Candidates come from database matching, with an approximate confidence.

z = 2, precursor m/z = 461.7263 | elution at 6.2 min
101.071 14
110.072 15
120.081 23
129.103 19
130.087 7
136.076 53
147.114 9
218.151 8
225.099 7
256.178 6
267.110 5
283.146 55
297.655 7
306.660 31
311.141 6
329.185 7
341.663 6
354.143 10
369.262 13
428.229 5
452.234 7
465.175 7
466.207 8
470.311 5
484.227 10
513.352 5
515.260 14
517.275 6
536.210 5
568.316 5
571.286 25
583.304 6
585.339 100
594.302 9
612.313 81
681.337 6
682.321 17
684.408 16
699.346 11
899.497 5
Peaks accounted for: y1 +K 147.114; y4 +GSH 428.229; y5 +S 515.260; y6 +P 612.313; y6^2 306.660; b2 +YF 311.141; y1-18 129.103; y1-17 130.087; y6-18 594.302; y6-18^2 297.655; a2 283.146; int. SH 225.099; int. PSGSH 466.207; imm(H) 110.072; imm(F) 120.081; imm(Y) 136.076
Candidates, best first: {"YFPSGSHK": "99%"}
Mods: none | Share of listed intensity explained: 53% | Backbone bonds with an ion: 4 of 7 | Protein's organism: Acididesulfobacillus acetoxydans

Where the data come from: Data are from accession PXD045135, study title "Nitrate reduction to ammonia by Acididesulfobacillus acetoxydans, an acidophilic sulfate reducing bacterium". Species: Acididesulfobacillus acetoxydans. Experimental condition: strain: DSM 29876; material: cells; medium: anoxic basal medium with glycerol and yeast extract; time: mid-exponential phase; treatment: nitrate as electron acceptor (20 mM nitrate). Enzyme used for proteolysis: trypsin. The mass spectrometer used was Orbitrap Exploris 480, with HCD as the fragmentation method.